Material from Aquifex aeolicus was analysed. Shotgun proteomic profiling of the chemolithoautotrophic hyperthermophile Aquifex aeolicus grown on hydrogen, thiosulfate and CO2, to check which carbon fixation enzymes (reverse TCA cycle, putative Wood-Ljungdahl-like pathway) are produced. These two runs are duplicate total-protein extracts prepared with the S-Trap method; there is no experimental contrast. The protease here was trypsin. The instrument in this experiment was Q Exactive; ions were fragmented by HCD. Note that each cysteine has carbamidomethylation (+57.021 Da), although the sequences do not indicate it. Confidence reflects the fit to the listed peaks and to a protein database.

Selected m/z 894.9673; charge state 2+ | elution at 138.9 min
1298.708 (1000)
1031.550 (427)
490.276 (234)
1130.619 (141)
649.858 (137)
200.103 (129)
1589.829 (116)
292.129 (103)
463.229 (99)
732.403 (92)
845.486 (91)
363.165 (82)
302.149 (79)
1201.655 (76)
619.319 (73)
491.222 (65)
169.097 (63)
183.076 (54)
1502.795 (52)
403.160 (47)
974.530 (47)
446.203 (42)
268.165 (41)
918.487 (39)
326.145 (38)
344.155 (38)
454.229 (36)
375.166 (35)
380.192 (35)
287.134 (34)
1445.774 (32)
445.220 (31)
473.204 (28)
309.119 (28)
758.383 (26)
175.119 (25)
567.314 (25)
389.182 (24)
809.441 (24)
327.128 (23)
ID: AQSGFPAVGEILEPFAR
ID confidence: 99%
Modified residues: none; Chemical formula: C82H125N21O24; Calculated monoisotopic mass: 1787.9206 Da; Protein: Fructose-1,6-bisphosphate aldolase/phosphatase (fbp, O67659); Residues: 240-256; Measured neutral mass: 1787.920 Da
Peak identities: 1298.71 = y12, 1031.55 = y9, 490.28 = y4, 1130.62 = y10, 649.86 = y12(2+), 200.10 = b2, 1589.83 = y15, 292.13 = SGF internal, 463.23 = a5, 732.40 = y6, 845.49 = y7, 302.15 = GFP internal, 1201.66 = y11, 619.32 = y5, 491.22 = b5, 169.10 = PA internal, 183.08 = b2-NH3, 1502.80 = y14, 974.53 = y8, 268.17 = PAV internal, 326.15 = b4-H2O, 344.16 = b4, 454.23 = PAVGE internal, 287.13 = b3, 1445.77 = y13, 758.38 = b8, 175.12 = y1, 567.31 = PAVGEI internal, 389.18 = SGFP internal, 327.13 = b4-NH3